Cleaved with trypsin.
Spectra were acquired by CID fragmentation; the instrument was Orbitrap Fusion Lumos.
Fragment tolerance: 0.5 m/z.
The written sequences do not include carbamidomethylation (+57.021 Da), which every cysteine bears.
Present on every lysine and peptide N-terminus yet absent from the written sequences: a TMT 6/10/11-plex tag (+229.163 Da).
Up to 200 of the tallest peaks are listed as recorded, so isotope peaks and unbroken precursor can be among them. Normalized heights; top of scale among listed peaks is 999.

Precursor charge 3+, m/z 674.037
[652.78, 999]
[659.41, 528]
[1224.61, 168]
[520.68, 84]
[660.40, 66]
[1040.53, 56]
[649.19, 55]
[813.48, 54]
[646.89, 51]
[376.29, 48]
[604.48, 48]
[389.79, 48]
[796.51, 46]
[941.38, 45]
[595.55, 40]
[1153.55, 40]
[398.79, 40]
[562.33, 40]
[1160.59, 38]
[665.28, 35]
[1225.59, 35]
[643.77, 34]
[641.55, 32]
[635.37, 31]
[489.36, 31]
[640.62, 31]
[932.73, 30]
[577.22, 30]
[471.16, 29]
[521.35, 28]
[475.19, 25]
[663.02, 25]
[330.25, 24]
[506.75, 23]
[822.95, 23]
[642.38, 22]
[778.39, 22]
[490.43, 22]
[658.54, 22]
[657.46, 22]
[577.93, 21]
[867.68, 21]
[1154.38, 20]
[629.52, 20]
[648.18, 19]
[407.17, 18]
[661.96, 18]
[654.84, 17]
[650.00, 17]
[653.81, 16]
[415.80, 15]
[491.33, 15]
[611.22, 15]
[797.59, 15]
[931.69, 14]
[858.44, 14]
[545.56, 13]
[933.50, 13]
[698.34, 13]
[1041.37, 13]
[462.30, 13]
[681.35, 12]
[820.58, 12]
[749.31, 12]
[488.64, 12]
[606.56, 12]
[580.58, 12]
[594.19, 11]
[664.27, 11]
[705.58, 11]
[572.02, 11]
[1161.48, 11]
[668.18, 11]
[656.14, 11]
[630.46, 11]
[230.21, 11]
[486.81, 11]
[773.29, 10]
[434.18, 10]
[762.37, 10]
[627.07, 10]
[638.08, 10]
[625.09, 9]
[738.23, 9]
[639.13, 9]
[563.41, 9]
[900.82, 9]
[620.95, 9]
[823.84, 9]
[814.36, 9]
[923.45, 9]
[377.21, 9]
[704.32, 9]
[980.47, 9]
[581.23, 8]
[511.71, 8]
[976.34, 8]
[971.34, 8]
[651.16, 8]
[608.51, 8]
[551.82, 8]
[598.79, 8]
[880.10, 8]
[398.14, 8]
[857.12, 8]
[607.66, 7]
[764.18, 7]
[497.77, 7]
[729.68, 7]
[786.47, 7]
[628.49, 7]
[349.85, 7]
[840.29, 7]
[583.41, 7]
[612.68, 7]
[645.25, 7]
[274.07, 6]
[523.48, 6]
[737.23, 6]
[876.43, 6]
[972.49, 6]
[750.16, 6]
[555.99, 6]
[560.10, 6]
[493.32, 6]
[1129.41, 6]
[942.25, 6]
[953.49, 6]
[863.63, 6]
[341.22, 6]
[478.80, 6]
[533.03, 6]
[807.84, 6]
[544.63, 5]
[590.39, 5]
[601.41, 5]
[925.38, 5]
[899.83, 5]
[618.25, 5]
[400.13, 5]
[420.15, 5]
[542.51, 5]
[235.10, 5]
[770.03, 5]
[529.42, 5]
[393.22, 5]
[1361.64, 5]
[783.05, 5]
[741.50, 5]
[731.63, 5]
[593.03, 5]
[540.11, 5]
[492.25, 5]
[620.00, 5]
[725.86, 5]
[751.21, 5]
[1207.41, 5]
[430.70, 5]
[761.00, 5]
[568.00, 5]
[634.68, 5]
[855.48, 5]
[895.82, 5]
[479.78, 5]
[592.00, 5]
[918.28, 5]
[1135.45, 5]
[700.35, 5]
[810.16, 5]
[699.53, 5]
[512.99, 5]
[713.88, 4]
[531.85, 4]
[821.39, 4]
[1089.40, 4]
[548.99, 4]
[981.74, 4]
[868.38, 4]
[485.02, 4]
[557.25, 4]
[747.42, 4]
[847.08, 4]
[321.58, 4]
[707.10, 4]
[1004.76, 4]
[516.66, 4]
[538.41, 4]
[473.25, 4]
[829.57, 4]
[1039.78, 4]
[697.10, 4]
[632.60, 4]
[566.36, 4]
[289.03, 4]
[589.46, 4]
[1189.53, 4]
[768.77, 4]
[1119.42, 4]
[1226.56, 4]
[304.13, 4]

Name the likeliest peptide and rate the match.
SM(+15.99)FSDQVLAHPSVK
Probability correct: 99%

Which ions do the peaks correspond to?
330.25 y4 2+ | 376.29 y1 | 377.21 y1 iso1 | 398.79 y5 2+ | 520.68 b7 2+ | 562.33 y3 | 563.41 y3 iso1 | 577.22 b8 2+ | 652.78 y10-H2O 2+ | 659.41 y4 | 660.40 y4 iso1 | 796.51 y5 | 797.59 y5 iso1 | 813.48 b5 | 814.36 b5 iso1 | 822.95 b13 2+ | 941.38 b6 | 942.25 b6 iso1 | 1040.53 b7 | 1041.37 b7 iso1 | 1153.55 b8 | 1154.38 b8 iso1 | 1224.61 b9 | 1225.59 b9 iso1